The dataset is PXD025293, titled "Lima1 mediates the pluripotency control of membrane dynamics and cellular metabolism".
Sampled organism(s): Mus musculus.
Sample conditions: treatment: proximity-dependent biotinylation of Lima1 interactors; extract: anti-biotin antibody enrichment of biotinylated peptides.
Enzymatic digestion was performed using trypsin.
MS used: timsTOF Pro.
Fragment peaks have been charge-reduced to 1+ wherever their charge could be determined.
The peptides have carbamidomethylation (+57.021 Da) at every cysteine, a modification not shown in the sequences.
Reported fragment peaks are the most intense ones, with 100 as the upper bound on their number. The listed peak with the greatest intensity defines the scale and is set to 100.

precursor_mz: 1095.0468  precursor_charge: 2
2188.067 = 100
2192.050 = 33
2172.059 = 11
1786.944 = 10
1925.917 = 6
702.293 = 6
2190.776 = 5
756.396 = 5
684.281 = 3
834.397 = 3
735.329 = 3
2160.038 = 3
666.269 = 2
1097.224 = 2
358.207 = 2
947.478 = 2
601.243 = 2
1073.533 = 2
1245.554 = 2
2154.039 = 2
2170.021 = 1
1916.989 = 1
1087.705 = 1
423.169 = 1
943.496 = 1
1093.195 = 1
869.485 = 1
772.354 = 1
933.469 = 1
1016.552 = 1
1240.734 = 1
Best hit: EGSEPTTPFNLFIGNLNPNK (prob. 90%)
Monoisotopic mass: 2188.0800 Da | Matched intensity: 14% | Backbone bonds with an ion: 7 of 19 | Species: Mus musculus | Order not shown by the fragments: E1-E4, P5-T6, P8-L11, G14-N17, P18-K20
Ion assignments: {"358.207": "y3", "756.396": "y7", "869.485": "y8", "1016.552": "y9", "1786.944": "y16", "601.243": "b6", "702.293": "b7", "684.281": "b7-H2O"}